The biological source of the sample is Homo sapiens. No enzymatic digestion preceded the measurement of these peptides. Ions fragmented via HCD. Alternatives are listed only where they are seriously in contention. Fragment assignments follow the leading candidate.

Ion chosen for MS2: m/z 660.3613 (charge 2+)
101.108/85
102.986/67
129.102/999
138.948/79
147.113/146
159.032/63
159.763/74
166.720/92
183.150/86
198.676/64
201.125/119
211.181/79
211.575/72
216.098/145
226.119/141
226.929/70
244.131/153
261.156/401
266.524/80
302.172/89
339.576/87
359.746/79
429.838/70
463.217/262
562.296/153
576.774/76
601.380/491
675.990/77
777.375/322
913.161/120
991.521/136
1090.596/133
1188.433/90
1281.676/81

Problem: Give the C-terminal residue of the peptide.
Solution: Lysine (K)

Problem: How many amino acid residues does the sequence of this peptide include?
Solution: 12 residues.

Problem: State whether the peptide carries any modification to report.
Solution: No, there is none to report.

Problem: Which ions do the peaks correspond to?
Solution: 147.113 is y1 +K | 261.156 is y2 +N | 463.217 is y4 +SD | 777.375 is y7 +SQV | 991.521 is y9 +TI | 1090.596 is y10 +V | 129.102 is y1-H2O | 244.131 is y2-NH3 | 101.108 is a1 | 302.172 is internal-TVT

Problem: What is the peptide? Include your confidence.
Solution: {"KTVTISQVSDNK": "99%"}

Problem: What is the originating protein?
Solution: SH3 domain-containing kinase-binding protein 1 (SH3KBP1, Q96B97), residues 535 to 546.